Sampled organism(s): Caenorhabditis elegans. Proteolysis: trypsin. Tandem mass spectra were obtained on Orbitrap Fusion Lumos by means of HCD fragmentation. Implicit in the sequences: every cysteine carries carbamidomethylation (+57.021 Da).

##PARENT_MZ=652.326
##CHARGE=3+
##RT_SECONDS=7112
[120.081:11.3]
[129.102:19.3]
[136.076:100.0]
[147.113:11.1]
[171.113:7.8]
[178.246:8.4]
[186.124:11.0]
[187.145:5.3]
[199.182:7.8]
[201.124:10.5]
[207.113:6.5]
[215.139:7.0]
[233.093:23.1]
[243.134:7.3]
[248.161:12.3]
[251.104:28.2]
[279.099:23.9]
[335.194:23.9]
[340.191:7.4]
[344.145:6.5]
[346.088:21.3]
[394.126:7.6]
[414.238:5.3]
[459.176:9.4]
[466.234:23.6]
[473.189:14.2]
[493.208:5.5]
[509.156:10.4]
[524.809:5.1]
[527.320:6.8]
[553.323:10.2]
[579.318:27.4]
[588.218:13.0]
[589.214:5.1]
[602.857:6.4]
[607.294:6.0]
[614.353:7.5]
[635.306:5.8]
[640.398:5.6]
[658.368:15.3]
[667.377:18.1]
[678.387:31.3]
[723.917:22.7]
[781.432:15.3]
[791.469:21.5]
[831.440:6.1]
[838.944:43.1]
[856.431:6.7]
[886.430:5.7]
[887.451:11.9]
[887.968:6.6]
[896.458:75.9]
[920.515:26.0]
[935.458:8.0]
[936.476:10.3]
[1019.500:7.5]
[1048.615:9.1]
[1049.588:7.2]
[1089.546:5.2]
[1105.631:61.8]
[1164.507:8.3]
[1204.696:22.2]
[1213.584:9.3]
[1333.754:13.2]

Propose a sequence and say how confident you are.
YDDDIEVGKEIVIMSTK - near certain, 99%

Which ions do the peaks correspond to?
ion	m/z
y1	147.113
y2	248.161
y3	335.194
y4	466.234
y5	579.318
y6	678.387
y7	791.469
y8	920.515
y9	1048.615
y9++	524.809
y10	1105.631
y10++	553.323
y11	1204.696
y11++	602.857
y12	1333.754
y12++	667.377
y13++	723.917
y14++	781.432
y15++	838.944
y16++	896.458
b2	279.099
b3	394.126
b4	509.156
b10	1164.507
y1-H2O	129.102
y12-H2O++	658.368
y16-H2O++	887.451
a2	251.104
int. GK	186.124
int. IE-CO	215.139
int. IE	243.134
int. DDI	344.145
int. DDD	346.088
int. EVGK	414.238
int. DDDI	459.176
int. DDIE	473.189
imm(Y)	136.076

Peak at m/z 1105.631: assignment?
Ion y10 is the peak at m/z 1105.631: the last 10 residues (GKEIVIMSTK), charge 1+.